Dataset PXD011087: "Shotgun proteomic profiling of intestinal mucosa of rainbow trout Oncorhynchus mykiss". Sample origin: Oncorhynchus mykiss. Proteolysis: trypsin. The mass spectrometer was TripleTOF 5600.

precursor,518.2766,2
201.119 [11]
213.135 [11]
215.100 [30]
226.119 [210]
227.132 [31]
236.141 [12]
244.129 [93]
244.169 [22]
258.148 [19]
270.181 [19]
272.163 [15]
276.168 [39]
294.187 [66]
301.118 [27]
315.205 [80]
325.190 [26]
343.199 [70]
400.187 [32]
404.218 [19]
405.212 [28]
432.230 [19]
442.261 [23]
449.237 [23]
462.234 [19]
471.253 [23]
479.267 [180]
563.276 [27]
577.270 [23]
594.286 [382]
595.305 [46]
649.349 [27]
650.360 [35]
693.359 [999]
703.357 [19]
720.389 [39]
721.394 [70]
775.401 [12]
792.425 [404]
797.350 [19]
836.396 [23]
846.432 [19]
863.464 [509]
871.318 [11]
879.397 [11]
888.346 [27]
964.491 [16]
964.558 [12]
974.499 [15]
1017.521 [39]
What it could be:
  ATAVVDGQFK, probability 99%
Modified residues: none
Formula: C46H74N12O15
Observed mass: 1034.539 Da
Stretches of unproven order: G7-K10
Peak labels: internal-VD 215.100, b3-H2O 226.119, b3 244.129, internal-AVV 270.181, y2-H2O 276.168, a4 315.205, b4-H2O 325.190, b4 343.199, y3-NH3 405.212, y8++ 432.230, b5 442.261, y4-NH3 462.234, y4 479.267, y5-NH3 577.270, y5 594.286, y6 693.359, y7-NH3 775.401, y7 792.425, y8-NH3 846.432, y8 863.464, y9 964.491